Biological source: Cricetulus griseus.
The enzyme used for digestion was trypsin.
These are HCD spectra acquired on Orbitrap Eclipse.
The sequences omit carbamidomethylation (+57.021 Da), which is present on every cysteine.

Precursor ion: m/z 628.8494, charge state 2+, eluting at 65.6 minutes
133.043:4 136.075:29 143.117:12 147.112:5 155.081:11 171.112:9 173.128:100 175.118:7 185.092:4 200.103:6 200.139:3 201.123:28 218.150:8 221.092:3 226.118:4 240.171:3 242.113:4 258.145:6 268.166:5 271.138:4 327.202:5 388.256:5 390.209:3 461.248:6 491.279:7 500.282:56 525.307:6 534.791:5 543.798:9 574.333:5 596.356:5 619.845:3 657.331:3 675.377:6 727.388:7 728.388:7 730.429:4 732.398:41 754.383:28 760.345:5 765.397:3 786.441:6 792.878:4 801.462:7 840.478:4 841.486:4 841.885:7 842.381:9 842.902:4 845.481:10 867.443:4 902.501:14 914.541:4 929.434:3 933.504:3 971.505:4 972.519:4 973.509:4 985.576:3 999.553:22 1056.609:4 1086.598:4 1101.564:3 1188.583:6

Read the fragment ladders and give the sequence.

Precursor record: m/z 628.8494 | charge 2+ | neutral mass 1255.684 Da.

y series from the C-terminal end, starting value H2O + H+ (19.018):
y1 175.118: +156.100 = R
y3 390.209: +215.091 = a gap that fits N + T, or Q + S (order open)
y4 461.248: +71.039 = A
y5 574.333: +113.085 = L/I
y6 675.377: +101.044 = T
y7 732.398: +57.021 = G
y8 845.481: +113.083 = L/I
y9 902.501: +57.020 = G
y10 999.553: +97.052 = P
y11 1086.598: +87.045 = S
Step from the final y ion to the whole peptide (MH+): 170.09 = a gap that fits A + V, or G + L/I (order open)

For the b series, read from the N-terminus and start from a proton (1.007):
b2 171.112: +170.105 = a gap that fits A + V, or G + L/I (order open)
b3 258.145: +87.033 = S
b(n) 525.307: +267.162 = a gap, left open

Reading, N- to C-terminus: <gap 170.105>SPGLGTLA<gap 215.091>R (unresolved stretches are given as masses). L is written for L/I.

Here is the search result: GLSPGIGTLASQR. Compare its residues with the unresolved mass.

The gap of 170.105 is GL, calculated 170.106.
The gap of 215.091 is SQ, calculated 215.091.
Calculated mass 1255.688 Da; observed 1255.684 Da.

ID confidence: 99%
Assigned peaks: a2 (143.117), b2 (171.112), y1 (175.118), int SPG (242.113), b3 (258.145), int PGI (268.166), y3 (390.209), y4 (461.248), y10-H2O²⁺ (491.279), y10²⁺ (500.282), b6 (525.307), y11-H2O²⁺ (534.791), y11²⁺ (543.798), y5 (574.333), parent-H2O²⁺ (619.845), y6 (675.377), y7 (732.398), y8 (845.481), y9 (902.501), y10 (999.553), y11 (1086.598)